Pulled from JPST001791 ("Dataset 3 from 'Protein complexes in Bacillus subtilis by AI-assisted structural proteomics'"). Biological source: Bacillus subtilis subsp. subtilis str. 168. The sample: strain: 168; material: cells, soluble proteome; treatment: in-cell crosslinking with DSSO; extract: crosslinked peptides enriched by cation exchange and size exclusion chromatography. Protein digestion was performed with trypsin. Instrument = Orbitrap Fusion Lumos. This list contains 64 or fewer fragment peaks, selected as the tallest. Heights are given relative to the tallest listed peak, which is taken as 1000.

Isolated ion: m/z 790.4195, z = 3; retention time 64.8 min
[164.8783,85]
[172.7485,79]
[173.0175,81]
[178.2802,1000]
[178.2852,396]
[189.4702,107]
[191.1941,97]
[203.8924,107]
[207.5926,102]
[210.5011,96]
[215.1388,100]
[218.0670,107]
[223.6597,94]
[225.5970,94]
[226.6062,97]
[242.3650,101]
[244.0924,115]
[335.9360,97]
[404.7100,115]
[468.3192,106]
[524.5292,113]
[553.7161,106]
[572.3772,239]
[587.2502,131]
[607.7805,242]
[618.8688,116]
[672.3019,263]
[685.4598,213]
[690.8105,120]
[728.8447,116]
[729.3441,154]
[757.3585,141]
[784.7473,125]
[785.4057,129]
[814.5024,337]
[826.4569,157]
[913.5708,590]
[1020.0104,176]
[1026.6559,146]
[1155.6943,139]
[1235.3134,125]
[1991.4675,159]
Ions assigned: 572.38: y6; 607.78: b11^2+; 672.30: b12^2+; 685.46: y7; 728.84: b13^2+; 729.34: b13^2+ M+1; 784.75: precursor-NH3^3+; 785.41: b7; 814.50: y8; 913.57: y9; 1020.01: b19^2+; 1026.66: y10; 1155.69: y11
Suggested sequence: AVEDKLEDANEEIVELAVALAK - 90%
Modifications: none; Molecular formula: C103H173N25O38; Mass error: -0.3 ppm; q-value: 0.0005